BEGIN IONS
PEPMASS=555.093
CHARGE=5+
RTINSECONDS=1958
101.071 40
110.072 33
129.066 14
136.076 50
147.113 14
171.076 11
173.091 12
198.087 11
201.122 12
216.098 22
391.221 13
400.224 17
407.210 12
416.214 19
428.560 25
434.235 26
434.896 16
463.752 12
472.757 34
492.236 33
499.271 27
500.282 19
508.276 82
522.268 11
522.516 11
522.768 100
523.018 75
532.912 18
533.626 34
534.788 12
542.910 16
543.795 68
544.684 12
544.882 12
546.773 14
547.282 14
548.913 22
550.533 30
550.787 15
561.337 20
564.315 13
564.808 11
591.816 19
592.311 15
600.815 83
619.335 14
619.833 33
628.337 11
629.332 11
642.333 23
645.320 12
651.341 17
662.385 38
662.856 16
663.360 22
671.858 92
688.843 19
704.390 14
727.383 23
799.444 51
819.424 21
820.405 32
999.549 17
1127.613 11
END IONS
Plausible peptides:
#1 EVHRHTALAANTQSQQSIHTTTLAR (0.99)
Elemental formula: C115H191N41O39 | Explained intensity: 58% | Neutral mass: 2770.429 Da | Residues the ladder does not order: E1-A7, S17-I18, T21-R25
Matched peaks: 561.337 (y5), 662.385 (y6 +T), 799.444 (y7 +H), 400.224 (y7 2+), 999.549 (y9 +SI), 500.282 (y9 2+), 1127.613 (y10 +Q), 564.315 (y10 2+), 628.337 (y11 2+ +Q), 671.858 (y12 2+ +S), 416.214 (b7 2+), 472.757 (b8 2+ +L), 508.276 (b9 2+ +A), 543.795 (b10 2+ +A), 600.815 (b11 2+ +N), 651.341 (b12 2+ +T), 391.221 (y7-H2O 2+), 619.335 (y11-H2O 2+), 619.833 (y11-NH3 2+), 662.856 (y12-H2O 2+), 727.383 (y13-NH3 2+), 407.210 (b7-H2O 2+), 463.752 (b8-H2O 2+), 499.271 (b9-H2O 2+), 534.788 (b10-H2O 2+), 591.816 (b11-H2O 2+), 592.311 (b11-NH3 2+), 642.333 (b12-H2O 2+), 201.122 (a2), 173.091 (internal-TA), 198.087 (internal-NT-H2O), 216.098 (internal-NT), 101.071 (Q immonium), 110.072 (H immonium), 663.360 (y12-H2O 2+ isotope)

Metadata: Sample from Mus musculus. Sample conditions: strain: C57BL/10J; extract: SDS lysate, MED FASP LysC and trypsin digest. Digestion: trypsin. The measurements used Q Exactive HF as the mass spectrometer and HCD for fragmentation.